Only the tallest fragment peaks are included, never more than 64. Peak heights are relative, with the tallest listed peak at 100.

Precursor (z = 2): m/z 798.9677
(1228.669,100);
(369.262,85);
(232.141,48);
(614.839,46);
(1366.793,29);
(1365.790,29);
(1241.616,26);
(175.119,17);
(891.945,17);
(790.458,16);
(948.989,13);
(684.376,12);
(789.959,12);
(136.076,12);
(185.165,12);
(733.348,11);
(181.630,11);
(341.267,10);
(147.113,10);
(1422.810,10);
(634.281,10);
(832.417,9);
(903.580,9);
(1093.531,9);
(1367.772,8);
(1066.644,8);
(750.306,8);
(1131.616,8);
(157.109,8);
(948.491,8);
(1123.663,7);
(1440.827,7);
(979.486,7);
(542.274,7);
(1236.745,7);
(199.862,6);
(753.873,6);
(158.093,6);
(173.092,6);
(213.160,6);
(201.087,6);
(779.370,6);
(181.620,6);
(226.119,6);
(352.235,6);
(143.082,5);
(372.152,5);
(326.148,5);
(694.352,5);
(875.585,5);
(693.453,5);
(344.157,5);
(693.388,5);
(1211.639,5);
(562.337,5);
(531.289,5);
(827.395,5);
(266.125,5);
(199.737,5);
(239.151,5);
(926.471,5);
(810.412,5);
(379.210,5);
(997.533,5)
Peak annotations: 175.119: y1, 232.141: y2, 531.289: y5, 694.352: y6, 1131.616: y10, 1228.669: y11, 614.839: y11++, 213.160: b2, 369.262: b3, 903.580: b8, 1066.644: b9, 1123.663: b10, 562.337: b10++, 1236.745: b11, 1365.790: b12, 1422.810: b13, 157.109: y1-H2O, 158.093: y1-NH3, 344.157: y3-NH3, 1211.639: y11-NH3, 684.376: y12-NH3++, 352.235: b3-NH3, 185.165: a2, 341.267: a3, 875.585: a8, 789.959: precursor-H2O++, 790.458: precursor-NH3++, 136.076: immonium Y, 1366.793: b12 M+1
Rank 1: LVRPPVQIYGIEGR
Posterior probability: 0.99
Modified residues: none | Theoretical neutral mass: 1595.9148 Da | Bond coverage: 9 of 13 | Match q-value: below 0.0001 | Neutral mass: 1595.921 Da

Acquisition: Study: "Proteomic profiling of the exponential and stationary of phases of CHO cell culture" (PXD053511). organism=Cricetulus griseus. Recorded for this sample: strain: CHO-K1GS (non-antibody producing); material: cell pellet; medium: CD FortiCHO with 4 mM L-glutamine; treatment: cycloheximide before harvest; dose: 100 µg/ml for 5 min; time: 96 h (exponential phase). Protease used: trypsin. The measurements used Orbitrap Eclipse as the mass spectrometer and HCD for fragmentation.